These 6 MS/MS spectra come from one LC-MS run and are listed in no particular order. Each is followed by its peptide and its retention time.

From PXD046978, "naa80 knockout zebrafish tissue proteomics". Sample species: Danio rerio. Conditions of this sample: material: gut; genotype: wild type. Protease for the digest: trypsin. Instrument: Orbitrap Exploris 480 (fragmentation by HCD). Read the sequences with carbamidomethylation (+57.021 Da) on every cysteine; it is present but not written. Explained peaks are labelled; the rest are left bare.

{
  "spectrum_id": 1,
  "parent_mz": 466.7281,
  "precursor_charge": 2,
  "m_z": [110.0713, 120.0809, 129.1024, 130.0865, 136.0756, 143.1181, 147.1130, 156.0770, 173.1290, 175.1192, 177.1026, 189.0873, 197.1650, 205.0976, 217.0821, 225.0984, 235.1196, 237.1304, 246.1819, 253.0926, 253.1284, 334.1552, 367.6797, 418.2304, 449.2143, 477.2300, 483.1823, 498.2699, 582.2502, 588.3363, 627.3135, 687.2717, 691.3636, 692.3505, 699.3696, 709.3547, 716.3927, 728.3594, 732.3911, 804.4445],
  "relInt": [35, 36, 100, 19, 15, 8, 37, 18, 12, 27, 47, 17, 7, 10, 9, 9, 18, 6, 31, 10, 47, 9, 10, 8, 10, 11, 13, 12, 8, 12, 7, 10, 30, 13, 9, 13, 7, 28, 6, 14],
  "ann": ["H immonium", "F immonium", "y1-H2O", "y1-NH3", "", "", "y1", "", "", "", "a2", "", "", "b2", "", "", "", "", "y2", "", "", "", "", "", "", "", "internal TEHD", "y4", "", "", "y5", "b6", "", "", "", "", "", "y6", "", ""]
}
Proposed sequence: GFTEHDVK [99%]
Retention time: 23.2 min

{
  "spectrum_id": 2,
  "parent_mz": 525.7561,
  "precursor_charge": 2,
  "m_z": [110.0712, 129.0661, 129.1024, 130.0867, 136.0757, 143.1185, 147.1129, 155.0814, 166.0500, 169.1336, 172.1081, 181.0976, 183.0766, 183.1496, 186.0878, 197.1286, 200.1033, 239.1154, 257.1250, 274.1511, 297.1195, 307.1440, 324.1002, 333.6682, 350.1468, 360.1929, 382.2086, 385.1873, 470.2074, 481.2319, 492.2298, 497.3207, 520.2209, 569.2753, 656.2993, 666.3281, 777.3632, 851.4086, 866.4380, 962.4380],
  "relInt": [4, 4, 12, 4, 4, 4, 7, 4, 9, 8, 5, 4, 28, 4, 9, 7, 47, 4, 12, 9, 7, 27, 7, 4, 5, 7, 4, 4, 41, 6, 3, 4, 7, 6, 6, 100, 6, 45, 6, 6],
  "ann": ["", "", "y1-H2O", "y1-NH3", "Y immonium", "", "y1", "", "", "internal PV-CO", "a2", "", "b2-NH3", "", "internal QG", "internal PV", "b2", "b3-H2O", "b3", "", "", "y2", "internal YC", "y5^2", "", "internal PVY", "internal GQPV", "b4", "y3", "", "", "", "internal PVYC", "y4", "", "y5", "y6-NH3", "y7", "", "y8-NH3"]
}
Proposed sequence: AQGQPVYCK [99%]
Retention time: 23.7 min

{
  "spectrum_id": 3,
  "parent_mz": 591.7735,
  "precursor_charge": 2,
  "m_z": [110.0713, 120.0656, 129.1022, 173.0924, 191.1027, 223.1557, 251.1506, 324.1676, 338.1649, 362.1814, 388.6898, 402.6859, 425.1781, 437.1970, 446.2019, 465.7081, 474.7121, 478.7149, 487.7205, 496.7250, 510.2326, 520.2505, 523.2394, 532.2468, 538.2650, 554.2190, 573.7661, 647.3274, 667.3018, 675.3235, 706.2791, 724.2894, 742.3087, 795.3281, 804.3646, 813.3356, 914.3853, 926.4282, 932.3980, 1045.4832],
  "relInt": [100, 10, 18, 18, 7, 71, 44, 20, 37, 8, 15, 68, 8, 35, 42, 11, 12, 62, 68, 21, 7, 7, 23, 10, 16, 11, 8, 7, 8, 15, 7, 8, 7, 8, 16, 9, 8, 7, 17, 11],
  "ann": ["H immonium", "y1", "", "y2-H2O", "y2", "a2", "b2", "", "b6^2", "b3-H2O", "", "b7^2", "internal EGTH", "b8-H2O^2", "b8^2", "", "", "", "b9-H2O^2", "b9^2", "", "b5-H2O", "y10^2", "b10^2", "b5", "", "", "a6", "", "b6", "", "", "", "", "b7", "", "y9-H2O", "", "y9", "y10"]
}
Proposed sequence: HIEGTHESTAT [99%]
Retention time: 21.9 min

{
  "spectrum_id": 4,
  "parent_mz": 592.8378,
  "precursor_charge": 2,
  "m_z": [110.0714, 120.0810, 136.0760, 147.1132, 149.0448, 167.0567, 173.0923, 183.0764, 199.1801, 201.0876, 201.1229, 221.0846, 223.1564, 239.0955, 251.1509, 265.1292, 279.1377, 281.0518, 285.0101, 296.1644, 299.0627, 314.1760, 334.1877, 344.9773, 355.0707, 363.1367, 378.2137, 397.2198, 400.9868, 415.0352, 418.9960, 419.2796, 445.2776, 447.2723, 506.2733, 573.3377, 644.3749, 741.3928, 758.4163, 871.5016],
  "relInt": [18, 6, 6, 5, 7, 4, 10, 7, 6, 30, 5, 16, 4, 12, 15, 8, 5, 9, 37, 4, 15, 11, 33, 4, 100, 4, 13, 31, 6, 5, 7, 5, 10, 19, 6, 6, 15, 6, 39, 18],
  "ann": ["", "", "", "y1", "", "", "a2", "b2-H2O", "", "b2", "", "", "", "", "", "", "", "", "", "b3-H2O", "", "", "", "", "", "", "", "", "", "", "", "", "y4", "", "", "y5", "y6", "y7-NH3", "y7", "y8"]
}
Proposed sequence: EALINAQGQIK [99%]
Retention time: 46.6 min

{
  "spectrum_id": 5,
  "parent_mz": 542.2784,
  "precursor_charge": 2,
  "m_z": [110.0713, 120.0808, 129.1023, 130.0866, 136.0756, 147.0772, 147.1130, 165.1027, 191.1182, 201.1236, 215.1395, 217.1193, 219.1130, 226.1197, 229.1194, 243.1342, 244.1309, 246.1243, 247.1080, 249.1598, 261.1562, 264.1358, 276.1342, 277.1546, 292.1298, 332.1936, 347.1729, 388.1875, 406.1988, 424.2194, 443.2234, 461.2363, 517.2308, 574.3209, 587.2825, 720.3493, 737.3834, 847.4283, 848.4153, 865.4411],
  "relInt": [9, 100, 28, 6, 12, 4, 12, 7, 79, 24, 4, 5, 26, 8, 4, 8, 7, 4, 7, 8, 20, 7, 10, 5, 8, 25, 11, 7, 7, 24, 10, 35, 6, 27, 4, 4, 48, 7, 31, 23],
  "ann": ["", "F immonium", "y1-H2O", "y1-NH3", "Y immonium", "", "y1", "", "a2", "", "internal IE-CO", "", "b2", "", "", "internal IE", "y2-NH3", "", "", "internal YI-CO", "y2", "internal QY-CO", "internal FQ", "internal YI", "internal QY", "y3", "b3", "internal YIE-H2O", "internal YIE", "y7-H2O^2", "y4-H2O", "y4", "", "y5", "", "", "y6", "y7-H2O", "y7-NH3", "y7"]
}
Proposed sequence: AFQYIEANK [99%]
Retention time: 44.4 min

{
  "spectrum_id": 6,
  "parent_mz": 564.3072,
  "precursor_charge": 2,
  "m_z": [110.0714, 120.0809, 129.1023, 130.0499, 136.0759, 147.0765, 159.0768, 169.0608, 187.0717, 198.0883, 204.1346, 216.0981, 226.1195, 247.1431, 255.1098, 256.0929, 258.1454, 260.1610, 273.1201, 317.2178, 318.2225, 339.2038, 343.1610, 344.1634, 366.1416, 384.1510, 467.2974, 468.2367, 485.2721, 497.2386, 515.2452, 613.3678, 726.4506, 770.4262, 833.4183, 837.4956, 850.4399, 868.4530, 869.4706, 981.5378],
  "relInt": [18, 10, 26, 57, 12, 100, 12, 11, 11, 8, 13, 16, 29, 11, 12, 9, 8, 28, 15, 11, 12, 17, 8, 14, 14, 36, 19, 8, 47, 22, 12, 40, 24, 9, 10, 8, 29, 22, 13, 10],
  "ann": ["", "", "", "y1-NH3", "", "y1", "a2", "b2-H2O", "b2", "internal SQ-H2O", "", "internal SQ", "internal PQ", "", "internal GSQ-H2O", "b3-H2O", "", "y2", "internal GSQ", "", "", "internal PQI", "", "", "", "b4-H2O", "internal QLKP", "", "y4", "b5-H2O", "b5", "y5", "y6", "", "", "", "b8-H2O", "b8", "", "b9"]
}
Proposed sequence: EGSQLKPQIQ [99%]
Retention time: 33.2 min